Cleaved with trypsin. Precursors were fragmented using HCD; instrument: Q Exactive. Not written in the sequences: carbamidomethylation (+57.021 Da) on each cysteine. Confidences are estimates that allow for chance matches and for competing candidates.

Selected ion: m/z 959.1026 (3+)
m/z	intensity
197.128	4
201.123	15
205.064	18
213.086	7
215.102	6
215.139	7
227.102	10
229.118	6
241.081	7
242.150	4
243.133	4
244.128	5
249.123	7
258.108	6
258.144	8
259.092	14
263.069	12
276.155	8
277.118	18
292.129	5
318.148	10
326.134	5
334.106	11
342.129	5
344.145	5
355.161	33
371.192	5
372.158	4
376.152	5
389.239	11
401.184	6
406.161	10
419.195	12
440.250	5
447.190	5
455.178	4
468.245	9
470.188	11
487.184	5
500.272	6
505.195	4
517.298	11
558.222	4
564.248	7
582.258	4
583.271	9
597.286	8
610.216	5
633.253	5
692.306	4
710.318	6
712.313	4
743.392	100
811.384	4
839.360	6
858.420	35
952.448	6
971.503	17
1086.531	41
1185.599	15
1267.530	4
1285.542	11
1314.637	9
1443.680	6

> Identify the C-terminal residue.
Lysine (K).

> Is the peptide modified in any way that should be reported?
Yes, the peptide has oxidation on M2 and oxidation on M9.

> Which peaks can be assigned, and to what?
mz,ion
743.392,y6
1086.531,y9
858.420,y7
355.161,internal PEQ
205.064,b2
277.118,internal FE
971.503,y8
1185.599,y10
201.123,internal EV-CO
259.092,internal EE
419.195,b4
263.069,internal M(+15.99)D
389.239,y3
470.188,internal DPEQ
334.106,internal M(+15.99)DA
517.298,y4
1285.542,b11
406.161,internal FEE
318.148,b3
227.102,internal PE
468.245,internal PEQI
1314.637,y11
258.144,y2-H2O
276.155,y2
597.286,internal PEQIE
564.248,b5-H2O
249.123,internal FE-CO
213.086,internal DP
215.139,internal LT
241.081,internal EE-H2O
839.360,b7
952.448,b8
258.108,internal QE
1443.680,y12
401.184,b4-H2O
500.272,y4-NH3
229.118,internal EV
710.318,b6
215.102,internal VD
342.129,internal DPE
447.190,internal IM(+15.99)DA
292.129,internal YQ
344.145,internal EVD
326.134,internal EVD-H2O
371.192,internal QEI
376.152,internal IM(+15.99)D
197.128,internal LT-H2O
582.258,b5
1267.530,b11-H2O
692.306,b6-H2O
505.195,internal EIM(+15.99)D
242.150,internal QI
243.133,internal EI

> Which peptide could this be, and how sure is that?
GM(+15.99)LTYQEIM(+15.99)DAFEEVDIDPEQIEK [99%]

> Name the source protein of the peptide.
RNA polymerase sigma factor SigA (sigA, A3DDV0, Acetivibrio thermocellus), residues 22 to 45.

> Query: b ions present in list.
b2, b3, b4, b5, b6, b7, b8 and b11.

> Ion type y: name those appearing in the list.
y2, y3, y4, y6, y7, y8, y9, y10, y11 and y12.